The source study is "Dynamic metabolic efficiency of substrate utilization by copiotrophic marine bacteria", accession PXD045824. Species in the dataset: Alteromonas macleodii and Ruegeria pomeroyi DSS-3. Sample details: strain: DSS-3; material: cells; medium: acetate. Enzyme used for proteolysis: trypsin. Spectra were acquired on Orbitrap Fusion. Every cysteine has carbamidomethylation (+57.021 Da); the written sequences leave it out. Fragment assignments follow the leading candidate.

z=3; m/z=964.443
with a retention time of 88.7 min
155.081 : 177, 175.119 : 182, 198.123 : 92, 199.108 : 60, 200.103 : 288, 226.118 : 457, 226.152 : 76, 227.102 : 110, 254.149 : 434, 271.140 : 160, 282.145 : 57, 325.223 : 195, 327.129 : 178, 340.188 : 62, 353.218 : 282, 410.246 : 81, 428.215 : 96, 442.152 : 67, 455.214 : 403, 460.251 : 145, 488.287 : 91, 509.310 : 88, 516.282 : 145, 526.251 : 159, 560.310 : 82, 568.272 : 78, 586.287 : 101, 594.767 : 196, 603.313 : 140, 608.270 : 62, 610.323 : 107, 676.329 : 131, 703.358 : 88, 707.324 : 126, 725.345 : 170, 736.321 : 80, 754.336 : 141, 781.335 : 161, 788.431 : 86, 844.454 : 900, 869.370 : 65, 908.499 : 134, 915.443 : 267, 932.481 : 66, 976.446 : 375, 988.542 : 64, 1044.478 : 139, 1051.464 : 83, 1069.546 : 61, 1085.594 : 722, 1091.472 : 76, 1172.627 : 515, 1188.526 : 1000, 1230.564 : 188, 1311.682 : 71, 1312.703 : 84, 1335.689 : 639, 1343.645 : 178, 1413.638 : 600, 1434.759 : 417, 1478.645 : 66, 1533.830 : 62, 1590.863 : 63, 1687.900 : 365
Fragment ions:
| m/z | ion |
|---|---|
| 175.119 | y1 |
| 200.103 | b2 |
| 271.140 | b3 |
| 327.129 | int DPN |
| 340.188 | int PEL |
| 428.215 | int PTTQ |
| 455.214 | int PELD |
| 460.251 | y4 |
| 594.767 | y11++ |
| 610.323 | b6 |
| 676.329 | y6 |
| 707.324 | y13++ |
| 725.345 | b7 |
| 976.446 | y9 |
| 1051.464 | b10 |
| 1091.472 | y10 |
| 1188.526 | y11 |
| 1413.638 | y13 |
Proposed peptide: AQAPELDPNDPTTQPQPDGGWSEGLDR
Confidence: 90%
Also possible: none found
Modifications: none; Chemical formula: C122H183N35O47; Calculated monoisotopic mass: 2890.3006 Da; Explained intensity: 34%; Organism: Ruegeria pomeroyi; Order not fixed by the main ion series: A1-Q2, P4-L6, P8-D10, P11-Q14, P15-Q16, G19-W21, S22-E23, G24-D26
Further peaks fit a co-eluting peptide: IKPGVVYSPSLVENSIAR [z=2] - y9 988.542, y10 1085.594, y11 1172.627, y12 1335.689, y13 1434.759, y14 1533.830, y16 1687.900